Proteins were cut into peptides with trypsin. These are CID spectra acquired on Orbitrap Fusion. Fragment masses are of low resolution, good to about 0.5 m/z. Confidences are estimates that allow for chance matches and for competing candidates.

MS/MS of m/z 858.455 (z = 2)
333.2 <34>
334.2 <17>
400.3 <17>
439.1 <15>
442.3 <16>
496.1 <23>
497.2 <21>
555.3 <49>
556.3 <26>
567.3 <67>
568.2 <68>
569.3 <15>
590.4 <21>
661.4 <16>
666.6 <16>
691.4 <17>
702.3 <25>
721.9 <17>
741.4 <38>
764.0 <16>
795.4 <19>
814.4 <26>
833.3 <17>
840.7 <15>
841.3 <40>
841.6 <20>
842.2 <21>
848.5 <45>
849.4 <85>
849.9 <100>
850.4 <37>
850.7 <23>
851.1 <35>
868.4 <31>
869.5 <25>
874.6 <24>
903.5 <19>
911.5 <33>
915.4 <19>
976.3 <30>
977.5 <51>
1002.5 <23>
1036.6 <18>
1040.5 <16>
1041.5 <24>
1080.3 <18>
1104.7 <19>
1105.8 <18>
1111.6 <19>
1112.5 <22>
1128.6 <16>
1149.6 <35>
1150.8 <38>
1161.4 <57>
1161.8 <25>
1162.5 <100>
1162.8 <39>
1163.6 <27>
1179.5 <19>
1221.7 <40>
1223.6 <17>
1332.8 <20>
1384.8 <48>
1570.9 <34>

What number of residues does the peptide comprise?
16 residues long.

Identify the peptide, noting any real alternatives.
- LAEAGIGQQPAIAYWK	99%

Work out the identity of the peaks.
849.4 is prec-H2O 2+; 567.3 is y4; 1161.4 is y10; 555.3 is b6; 848.5 is y7; 1149.6 is b12; 333.2 is y2; 868.4 is b9; 976.3 is y8; 496.1 is y3; 1104.7 is y9; 1036.6 is b11; 442.3 is b5; 666.6 is y12 2+

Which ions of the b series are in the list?
b5, b6, b9, b11 and b12.

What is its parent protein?
NAD(P)-binding domain-containing protein (AB1Y20_016548, A0AB34IA52), residues 233 to 248.

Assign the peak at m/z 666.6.
At m/z 666.6: y12 2+, corresponding to the last 12 residues (GIGQQPAIAYWK), charge 2+.

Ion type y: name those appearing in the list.
y2, y3, y4, y7, y8, y9, y10 and y12.